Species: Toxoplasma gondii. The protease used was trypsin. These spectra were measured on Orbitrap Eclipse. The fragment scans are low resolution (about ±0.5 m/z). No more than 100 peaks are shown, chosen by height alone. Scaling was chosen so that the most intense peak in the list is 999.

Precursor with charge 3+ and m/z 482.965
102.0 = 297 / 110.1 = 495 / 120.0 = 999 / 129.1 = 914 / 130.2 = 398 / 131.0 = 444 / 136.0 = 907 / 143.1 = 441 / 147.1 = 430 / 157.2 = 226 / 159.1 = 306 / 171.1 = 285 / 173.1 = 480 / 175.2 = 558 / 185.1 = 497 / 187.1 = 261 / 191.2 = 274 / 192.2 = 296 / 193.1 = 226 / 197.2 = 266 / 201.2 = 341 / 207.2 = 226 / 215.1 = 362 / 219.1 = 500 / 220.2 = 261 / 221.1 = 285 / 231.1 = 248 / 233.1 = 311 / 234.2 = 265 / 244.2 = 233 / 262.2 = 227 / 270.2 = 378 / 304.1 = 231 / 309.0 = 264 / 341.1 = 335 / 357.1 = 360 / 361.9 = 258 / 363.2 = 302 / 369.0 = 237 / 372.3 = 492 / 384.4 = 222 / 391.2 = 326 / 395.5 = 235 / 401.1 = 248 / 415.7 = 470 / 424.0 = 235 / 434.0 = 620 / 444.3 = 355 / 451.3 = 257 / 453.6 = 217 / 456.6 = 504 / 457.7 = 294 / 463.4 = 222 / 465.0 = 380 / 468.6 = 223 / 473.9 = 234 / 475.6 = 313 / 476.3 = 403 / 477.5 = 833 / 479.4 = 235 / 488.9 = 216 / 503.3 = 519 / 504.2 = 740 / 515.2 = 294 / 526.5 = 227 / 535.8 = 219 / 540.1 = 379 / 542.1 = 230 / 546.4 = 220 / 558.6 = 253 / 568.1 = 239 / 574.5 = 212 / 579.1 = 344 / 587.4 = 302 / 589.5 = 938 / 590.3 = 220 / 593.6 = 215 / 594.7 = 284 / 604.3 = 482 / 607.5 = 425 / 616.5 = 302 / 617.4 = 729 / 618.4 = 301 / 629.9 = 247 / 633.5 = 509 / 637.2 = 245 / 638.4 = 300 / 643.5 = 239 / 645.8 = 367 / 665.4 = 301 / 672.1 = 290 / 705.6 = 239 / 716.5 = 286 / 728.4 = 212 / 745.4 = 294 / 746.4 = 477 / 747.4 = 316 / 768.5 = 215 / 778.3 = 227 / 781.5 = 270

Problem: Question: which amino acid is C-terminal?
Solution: Arginine, symbol R.

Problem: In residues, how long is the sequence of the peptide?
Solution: 12 residues in total.

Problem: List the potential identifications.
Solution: {"RLVAFRPPVHVR": "near certain"}

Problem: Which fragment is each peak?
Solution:
y1	175.2
y5	607.5
y8^2+	504.2
y9^2+	540.1
y10^2+	589.5
y11^2+	645.8
b2	270.2
b6^2+	372.3
a1	129.1
b5 or b10^2+	587.4
immonium H	110.1
immonium F	120.0

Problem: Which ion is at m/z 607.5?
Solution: m/z 607.5 corresponds to y5, i.e. the last 5 residues (PVHVR), charge 1+.

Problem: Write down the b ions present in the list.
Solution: b2 and b6.